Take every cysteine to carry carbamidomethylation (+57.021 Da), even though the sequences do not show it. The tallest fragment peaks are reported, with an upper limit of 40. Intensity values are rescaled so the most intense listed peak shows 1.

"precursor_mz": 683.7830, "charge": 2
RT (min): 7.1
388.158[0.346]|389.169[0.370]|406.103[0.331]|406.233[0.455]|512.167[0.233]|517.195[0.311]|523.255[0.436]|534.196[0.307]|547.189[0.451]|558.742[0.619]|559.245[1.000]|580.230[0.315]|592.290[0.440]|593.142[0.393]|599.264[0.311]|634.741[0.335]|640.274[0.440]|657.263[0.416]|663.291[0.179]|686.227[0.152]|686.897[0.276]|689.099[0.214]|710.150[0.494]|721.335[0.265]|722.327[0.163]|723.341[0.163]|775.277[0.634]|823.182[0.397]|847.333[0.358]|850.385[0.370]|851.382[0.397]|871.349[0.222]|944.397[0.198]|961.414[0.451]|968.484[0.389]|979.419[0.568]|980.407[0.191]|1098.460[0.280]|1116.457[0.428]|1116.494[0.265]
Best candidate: SYHEEEADSTAK
Confidence: near certain
Other candidates: nothing close
Modifications: none
Calculated monoisotopic mass: 1365.5685 Da
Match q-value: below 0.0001
Organism: Homo sapiens
Measured neutral mass: 1365.551 Da
Interpreted peaks:
388.158[0.346] b3|389.169[0.370] ?|406.103[0.331] ?|406.233[0.455] y4|512.167[0.233] ?|517.195[0.311] b4|523.255[0.436] ?|534.196[0.307] ?|547.189[0.451] ?|558.742[0.619] y10^2|559.245[1.000] ?|580.230[0.315] ?|592.290[0.440] y6|593.142[0.393] ?|599.264[0.311] ?|634.741[0.335] ?|640.274[0.440] y11^2|657.263[0.416] ?|663.291[0.179] ?|686.227[0.152] ?|686.897[0.276] ?|689.099[0.214] ?|710.150[0.494] ?|721.335[0.265] y7|722.327[0.163] ?|723.341[0.163] ?|775.277[0.634] b6|823.182[0.397] ?|847.333[0.358] ?|850.385[0.370] y8|851.382[0.397] y8 iso1|871.349[0.222] ?|944.397[0.198] ?|961.414[0.451] y9-H2O|968.484[0.389] ?|979.419[0.568] y9|980.407[0.191] ?|1098.460[0.280] y10-H2O|1116.457[0.428] ?|1116.494[0.265] y10

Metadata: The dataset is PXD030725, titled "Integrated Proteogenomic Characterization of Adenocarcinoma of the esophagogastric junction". The sample was taken from Homo sapiens. The digesting enzyme was trypsin. The mass spectrometer used for acquisition was autoflex.